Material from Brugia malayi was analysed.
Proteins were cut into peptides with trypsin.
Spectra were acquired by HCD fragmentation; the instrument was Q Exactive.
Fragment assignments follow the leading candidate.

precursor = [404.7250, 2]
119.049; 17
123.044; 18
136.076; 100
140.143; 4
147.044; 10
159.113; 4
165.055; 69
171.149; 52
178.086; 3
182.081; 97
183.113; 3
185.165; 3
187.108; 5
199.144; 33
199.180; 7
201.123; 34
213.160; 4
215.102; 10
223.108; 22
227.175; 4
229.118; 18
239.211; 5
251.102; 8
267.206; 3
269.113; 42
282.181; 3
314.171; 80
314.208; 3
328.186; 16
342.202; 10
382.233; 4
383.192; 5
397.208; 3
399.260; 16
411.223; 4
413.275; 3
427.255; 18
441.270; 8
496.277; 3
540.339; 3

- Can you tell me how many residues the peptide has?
  A total of 7 residues.

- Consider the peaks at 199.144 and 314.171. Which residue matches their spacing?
  That is a gap of 115.027, so it matches aspartate (D) (residue mass 115.027).

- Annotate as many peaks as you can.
  182.081 is y1 +Y; 269.113 is y2 +S; 199.144 is b2 +VV; 314.171 is b3 +D; 427.255 is b4 +L; 540.339 is b5 +I; 251.102 is y2-H2O; 171.149 is a2; 399.260 is a4; 183.113 is internal IS-H2O; 187.108 is internal VD-CO; 199.180 is internal LI-CO; 201.123 is internal IS; 215.102 is internal VD; 227.175 is internal LI; 229.118 is internal DL; 314.208 is internal LIS; 328.186 is internal VDL; 342.202 is internal DLI; 441.270 is internal VDLI; 136.076 is immonium Y

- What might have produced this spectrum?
  - VVDLISY, 0.98

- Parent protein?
  Glyceraldehyde-3-phosphate dehydrogenase (G3PD, P48812), residues 329 to 335; the same sequence is also encoded elsewhere (other genes: 1).

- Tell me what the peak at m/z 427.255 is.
  The ion at m/z 427.255 is b4, corresponding to the first 4 residues (VVDL), charge 1+.